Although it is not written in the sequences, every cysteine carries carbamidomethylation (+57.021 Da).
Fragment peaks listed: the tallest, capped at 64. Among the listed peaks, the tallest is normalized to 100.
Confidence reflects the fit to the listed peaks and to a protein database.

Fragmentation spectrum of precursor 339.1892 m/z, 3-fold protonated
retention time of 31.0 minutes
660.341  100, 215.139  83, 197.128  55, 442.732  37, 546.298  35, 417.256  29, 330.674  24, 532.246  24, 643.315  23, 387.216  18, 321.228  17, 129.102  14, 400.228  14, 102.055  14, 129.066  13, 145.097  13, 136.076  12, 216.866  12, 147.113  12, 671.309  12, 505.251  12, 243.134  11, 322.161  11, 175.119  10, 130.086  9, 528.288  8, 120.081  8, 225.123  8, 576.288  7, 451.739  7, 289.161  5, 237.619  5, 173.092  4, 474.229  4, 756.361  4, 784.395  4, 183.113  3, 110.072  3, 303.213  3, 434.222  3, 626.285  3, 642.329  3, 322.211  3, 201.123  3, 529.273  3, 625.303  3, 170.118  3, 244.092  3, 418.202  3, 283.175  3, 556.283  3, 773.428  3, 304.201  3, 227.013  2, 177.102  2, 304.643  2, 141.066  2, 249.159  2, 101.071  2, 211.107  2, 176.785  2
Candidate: IEINENRK
Conf.: 99%
Lower-ranked matches: none in contention
Modifications: none
Calculated monoisotopic mass: 1014.5458 Da
Mass error: -0.0 ppm
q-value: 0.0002
Measured neutral mass: 1014.546 Da
Order not fixed by the main ion series: none
Annotated peaks: 147.113: y1, 303.213: y2, 417.256: y3, 546.298: y4, 660.341: y5, 330.674: y5++, 773.428: y6, 387.216: y6++, 451.739: y7++, 243.134: b2, 129.102: y1-H2O, 130.086: y1-NH3, 400.228: y3-NH3, 528.288: y4-H2O, 529.273: y4-NH3, 642.329: y5-H2O, 643.315: y5-NH3, 322.161: y5-NH3++, 442.732: y7-H2O++, 225.123: b2-H2O, 215.139: a2, 244.092: internal NE, 102.055: immonium E

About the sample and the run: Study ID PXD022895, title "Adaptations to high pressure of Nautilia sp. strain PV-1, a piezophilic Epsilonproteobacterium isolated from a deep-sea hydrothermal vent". Derived from Nautilia sp. PV-1. Sample conditions: strain: PV-1; material: cells; genome: NZ_CP026530. Peptides were produced with trypsin as the protease. Run on Q Exactive HF.